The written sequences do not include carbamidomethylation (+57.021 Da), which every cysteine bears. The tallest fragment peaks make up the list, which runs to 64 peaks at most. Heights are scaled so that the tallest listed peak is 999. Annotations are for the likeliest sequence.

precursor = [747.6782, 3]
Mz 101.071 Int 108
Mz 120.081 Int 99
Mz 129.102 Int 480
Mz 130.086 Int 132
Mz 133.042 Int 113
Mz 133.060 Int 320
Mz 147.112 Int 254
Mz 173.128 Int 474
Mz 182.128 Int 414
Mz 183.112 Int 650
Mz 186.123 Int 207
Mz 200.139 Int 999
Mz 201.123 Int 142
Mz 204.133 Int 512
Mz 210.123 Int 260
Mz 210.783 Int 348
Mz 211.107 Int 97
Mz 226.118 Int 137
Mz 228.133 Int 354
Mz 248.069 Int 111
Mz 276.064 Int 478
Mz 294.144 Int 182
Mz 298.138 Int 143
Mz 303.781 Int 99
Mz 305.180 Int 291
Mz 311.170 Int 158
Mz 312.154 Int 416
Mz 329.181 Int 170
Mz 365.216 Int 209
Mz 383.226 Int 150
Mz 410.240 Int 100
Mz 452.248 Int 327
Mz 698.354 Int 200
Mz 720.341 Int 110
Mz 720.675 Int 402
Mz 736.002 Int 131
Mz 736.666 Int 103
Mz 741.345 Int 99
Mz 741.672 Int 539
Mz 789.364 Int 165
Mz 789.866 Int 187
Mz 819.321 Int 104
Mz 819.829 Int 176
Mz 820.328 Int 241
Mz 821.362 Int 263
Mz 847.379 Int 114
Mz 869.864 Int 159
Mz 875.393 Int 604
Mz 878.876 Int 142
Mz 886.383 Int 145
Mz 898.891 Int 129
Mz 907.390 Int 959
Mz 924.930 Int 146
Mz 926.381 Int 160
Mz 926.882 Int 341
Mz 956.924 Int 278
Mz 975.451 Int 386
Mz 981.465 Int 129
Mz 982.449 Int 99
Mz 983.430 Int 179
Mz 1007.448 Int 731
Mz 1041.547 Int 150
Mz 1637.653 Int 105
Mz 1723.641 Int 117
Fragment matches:
y1: 147.11
y2: 204.13
y3: 305.18
y4: 452.25
y9: 981.47
y13 2+: 741.35
y14 2+: 821.36
y15 2+: 878.88
y16 2+: 907.39
y17 2+: 956.92
y18 2+: 1007.45
b2: 228.13
b3: 329.18
y1-H2O: 129.10
y1-NH3: 130.09
y2-H2O: 186.12
y14-CH4SO 2+: 789.36
y16-CH4SO 2+: 875.39
y17-CH4SO 2+: 924.93
y18-CH4SO 2+: 975.45
b2-H2O: 210.12
b2-NH3: 211.11
b3-H2O: 311.17
b3-NH3: 312.15
b4-H2O: 410.24
b16-H2O 2+: 886.38
a1: 101.07
a2: 200.14
parent-H2O 3+: 741.67
VT-CO internal: 173.13
VT-H2O internal: 183.11
VT internal: 201.12
DC-CO internal: 248.07
DC internal: 276.06
imm(F): 120.08
imm(C(cam)): 133.04
y14-CH4SO 2+ isotope: 789.87
Rank 1: QVTVGDCNTERPGM[+15.9949]IDFTGK
Assignment confidence: 98%
Lower-ranked matches: n/a
Modified residues: oxidation on M14
Calculated monoisotopic mass: 2240.0202 Da
Mass error: -3.3 ppm
Cleavages seen: 11 of 19
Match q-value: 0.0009
Order taken from the database: Q1-V2, N8-R11, P12-D16

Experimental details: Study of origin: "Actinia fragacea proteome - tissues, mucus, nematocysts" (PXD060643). Origin (species): Actinia fragacea. The sample: extract: SDT buffer protein extract, trypsin digest. Digestion of the proteins employed trypsin. Instrument = Q Exactive HF; fragmentation = HCD.